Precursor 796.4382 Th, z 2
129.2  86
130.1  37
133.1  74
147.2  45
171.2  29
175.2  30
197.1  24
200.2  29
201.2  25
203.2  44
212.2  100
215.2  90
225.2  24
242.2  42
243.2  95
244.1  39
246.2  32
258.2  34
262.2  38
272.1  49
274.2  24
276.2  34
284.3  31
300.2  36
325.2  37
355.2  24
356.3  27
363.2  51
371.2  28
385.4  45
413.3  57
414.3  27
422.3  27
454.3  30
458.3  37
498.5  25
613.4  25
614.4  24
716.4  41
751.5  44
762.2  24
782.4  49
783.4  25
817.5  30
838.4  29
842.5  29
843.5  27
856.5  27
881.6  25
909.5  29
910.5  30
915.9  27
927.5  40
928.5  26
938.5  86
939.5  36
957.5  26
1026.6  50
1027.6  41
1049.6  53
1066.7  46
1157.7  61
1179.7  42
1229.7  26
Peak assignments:
y1+ +K 147.2
y3+ +FK 422.3
y7+ 782.4
y8+ +V 881.6
y9+ +G 938.5
y10+ +Q 1066.7
y11+ +I 1179.7
b2+ +LG 171.2
b3+ +L 284.3
b4+ +E 413.3
a5+ 498.5
y7+ M+1 783.4
y9+ M+1 939.5
Sequence: LGLEIQGVSGTDFKK
Certainty: 0.99
Chemical formula: C71H118N18O23; Calculated monoisotopic mass: 1590.8617 Da; Mass error: +0.1 ppm; Matched intensity: 21%; Protein: Serine hydroxymethyltransferase (A0A913XLG8); Residues: 422-436; Order not shown by the fragments: L1-G2, S9-D12, F13-K14

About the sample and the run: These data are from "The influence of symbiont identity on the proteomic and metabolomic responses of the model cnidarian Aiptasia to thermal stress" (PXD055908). The sample was prepared from Exaiptasia diaphana. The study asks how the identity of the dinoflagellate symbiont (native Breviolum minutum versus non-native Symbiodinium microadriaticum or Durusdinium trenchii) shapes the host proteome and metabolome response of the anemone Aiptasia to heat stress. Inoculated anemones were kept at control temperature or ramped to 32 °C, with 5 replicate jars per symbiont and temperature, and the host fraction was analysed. The sample: material: host tissue fraction (symbionts removed). The proteins had been digested by trypsin. Instrument and fragmentation method: Orbitrap Fusion Lumos, HCD. Fragment m/z values are accurate only to about 0.5.